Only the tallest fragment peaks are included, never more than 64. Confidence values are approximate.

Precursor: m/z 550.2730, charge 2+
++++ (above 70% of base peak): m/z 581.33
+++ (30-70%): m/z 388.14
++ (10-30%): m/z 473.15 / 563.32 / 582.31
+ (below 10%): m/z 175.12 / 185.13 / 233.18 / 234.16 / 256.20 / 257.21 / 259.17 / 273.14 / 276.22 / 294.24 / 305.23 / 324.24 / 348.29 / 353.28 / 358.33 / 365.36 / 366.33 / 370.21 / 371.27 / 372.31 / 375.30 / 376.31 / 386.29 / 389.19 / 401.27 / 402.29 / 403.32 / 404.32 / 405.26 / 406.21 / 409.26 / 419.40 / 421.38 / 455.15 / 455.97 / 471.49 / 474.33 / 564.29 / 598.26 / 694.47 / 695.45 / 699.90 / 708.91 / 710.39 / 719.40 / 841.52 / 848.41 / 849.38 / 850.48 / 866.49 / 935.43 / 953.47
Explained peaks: 234.16 (y2 +SK), 371.27 (y3 +H), 581.33 (y5 +PL), 694.47 (y6 +I), 841.52 (y7 +M(+15.99)), 421.38 (y7(2+)), 406.21 (b3 +EEM(+15.99)), 866.49 (b7), 353.28 (y3-H2O), 563.32 (y5-H2O), 388.14 (b3-H2O), 848.41 (b7-H2O), 372.31 (y3 M+1), 389.19 (b3-H2O M+1), 582.31 (y5 M+1), 695.45 (y6 M+1), 849.38 (b7-H2O M+1)
Top hit: EEM(+15.99)IPLHSK
Estimated confidence: high, 90%
Next best: none found
Elemental formula: C47H78N12O16S | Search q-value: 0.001 | Precursor neutral mass: 1098.531 Da | Order taken from the database: P5-L6, S8-K9

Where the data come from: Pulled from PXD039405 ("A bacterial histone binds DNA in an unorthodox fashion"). The sample: organism: Bdellovibrio bacteriovorus; material: cells; extract: sucrose gradient top fraction (soluble cytosolic proteins); method: LTQ Orbitrap Velos, CID, 120 min stepped gradient. Digestion protease: trypsin. The method of fragmentation was CID. Fragments were measured at unit resolution, so match them within 0.5 m/z.